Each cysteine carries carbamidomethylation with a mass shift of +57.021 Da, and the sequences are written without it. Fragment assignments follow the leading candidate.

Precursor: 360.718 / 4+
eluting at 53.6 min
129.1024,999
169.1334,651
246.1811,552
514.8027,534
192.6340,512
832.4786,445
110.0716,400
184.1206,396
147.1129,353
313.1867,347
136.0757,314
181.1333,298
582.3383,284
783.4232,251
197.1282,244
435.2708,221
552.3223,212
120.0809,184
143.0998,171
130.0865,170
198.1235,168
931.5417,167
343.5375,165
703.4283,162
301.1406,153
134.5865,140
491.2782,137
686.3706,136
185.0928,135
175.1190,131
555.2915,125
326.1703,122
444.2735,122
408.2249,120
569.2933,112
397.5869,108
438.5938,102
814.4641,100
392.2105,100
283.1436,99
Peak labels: y_1 (147.1129), y_2 (246.1811), y_6 (703.4283), y_7 (832.4786), y_8 (931.5417), y_9^2 (514.8027), y_9^3 (343.5375), b_3 (313.1867), y_1-H2O (129.1024), y_1-NH3 (130.0865), y_7-H2O (814.4641), y_7-NH3^2 (408.2249), b_2-H2O (198.1235), int PVE (326.1703)
ID: KSPVPVETLKDVK
Confidence: 99%
Could also be: none found
Modifications: none
Formula: C65H114N16O20
Cleavages seen: 7 of 12
Species: Homo sapiens
Residues the ladder does not order: K1-P3, T8-D11

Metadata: Sample: Homo sapiens. The sample: strain: HEK293T; material: cells. For digestion, trypsin was used. Fragmentation was done with HCD.